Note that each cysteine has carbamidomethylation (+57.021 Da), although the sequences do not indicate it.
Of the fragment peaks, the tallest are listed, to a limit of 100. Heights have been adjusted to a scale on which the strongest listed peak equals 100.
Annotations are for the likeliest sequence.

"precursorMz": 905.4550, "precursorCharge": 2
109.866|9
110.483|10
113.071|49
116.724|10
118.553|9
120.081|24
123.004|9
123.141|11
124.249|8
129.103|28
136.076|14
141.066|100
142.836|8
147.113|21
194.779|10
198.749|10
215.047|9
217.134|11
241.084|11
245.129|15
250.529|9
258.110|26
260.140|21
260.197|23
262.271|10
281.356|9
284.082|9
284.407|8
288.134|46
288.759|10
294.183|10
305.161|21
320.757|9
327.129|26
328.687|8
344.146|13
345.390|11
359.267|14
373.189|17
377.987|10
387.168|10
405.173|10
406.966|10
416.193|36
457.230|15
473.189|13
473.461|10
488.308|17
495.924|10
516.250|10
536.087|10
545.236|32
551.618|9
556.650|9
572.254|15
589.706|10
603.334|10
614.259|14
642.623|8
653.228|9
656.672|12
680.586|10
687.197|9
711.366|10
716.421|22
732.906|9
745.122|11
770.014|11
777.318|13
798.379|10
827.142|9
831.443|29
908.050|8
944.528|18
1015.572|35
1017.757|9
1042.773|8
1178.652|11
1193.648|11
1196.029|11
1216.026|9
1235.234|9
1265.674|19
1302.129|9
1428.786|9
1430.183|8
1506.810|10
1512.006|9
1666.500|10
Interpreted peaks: 113.071: a1; 120.081: immonium F; 129.103: y1-H2O; 136.076: immonium Y; 141.066: b1; 147.113: y1; 258.110: int(QE); 260.140: a2; 260.197: y2; 288.134: b2; 344.146: int(DLD); 359.267: y3; 416.193: b3; 457.230: int(LDLD); 473.189: int(DLDE); 488.308: y4; 545.236: b4; 603.334: y5; 614.259: b5-H2O; 716.421: y6; 777.318: b6-H2O; 831.443: y7; 944.528: y8; 1015.572: y9; 1265.674: y11
Top hit: [Carbamyl]-PFQESYALDLDEVIK
Confidence: 99%
Mods: carbamylation on the N-terminus; Elemental formula: C82H124N18O28; Mass error: +6.7 ppm; Bond coverage: 13 of 14; From protein: Aldehyde dehydrogenase X, mitochondrial (ALDH1B1, P30837); Precursor neutral mass: 1808.895 Da; Order not fixed by the main ion series: S5-Y6

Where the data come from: Organism: Homo sapiens. Proteins were digested with trypsin. The fragmentation method was HCD.